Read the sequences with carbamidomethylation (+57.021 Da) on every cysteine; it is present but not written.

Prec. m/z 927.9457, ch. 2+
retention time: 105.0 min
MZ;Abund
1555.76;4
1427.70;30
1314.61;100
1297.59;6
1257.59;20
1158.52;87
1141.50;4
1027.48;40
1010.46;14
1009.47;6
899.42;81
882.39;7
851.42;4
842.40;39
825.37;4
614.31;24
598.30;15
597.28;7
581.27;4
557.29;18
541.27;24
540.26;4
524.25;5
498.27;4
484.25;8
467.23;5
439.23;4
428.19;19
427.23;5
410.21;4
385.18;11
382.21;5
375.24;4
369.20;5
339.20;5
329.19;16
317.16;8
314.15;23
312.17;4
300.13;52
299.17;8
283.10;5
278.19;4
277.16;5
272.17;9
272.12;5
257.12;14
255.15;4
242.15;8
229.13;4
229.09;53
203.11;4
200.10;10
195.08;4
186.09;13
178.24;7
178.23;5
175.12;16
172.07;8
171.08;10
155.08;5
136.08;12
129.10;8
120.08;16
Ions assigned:
| m/z | ion |
|---|---|
| 175.12 | y1 |
| 272.17 | y2 |
| 329.19 | y3 |
| 557.29 | y5 |
| 614.31 | y6 |
| 842.40 | y8 |
| 899.42 | y9 |
| 1027.48 | y10 |
| 1158.52 | y11 |
| 1257.59 | y12 |
| 1314.61 | y13 |
| 1427.70 | y14 |
| 1555.76 | y15 |
| 172.07 | b2 |
| 229.09 | b3 |
| 300.13 | b4 |
| 428.19 | b5 |
| 541.27 | b6 |
| 598.30 | b7 |
| 255.15 | y2-NH3 |
| 312.17 | y3-NH3 |
| 540.26 | y5-NH3 |
| 597.28 | y6-NH3 |
| 825.37 | y8-NH3 |
| 882.39 | y9-NH3 |
| 1010.46 | y10-NH3 |
| 1141.50 | y11-NH3 |
| 1297.59 | y13-NH3 |
| 524.25 | b6-NH3 |
| 581.27 | b7-NH3 |
| 155.08 | GP internal |
| 186.09 | QG internal |
| 200.10 | AQ internal |
| 242.15 | QL internal |
| 257.12 | GAQ internal |
| 299.17 | QLG internal |
| 314.15 | GGAQ internal |
Plausible peptides:
  [Carbamyl]-AGGAQLGVMQGPMGPMGPR (prob. 0.85)
Elemental formula: C76H127N25O23S3
Cleavages seen: 15 of 18
Protein's organism: Homo sapiens
Neutral mass: 1853.877 Da
Residues whose order the peaks leave open: A1-G2, P12-M13, P15-M16

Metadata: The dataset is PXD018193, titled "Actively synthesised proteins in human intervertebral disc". organism=Homo sapiens. The sample: material: nucleus pulposus; clinical group: adolescent idiopathic scoliosis (young, non-degenerated); treatment: ex vivo explant culture with heavy arginine and lysine in hypoxia (1% oxygen); time: 7 days; medium: arginine- and lysine-free alpha-MEM with 10% dialysed FBS, Arg6 and Lys4. enzyme=trypsin. Instrument: Orbitrap Fusion Lumos; fragmentation: HCD.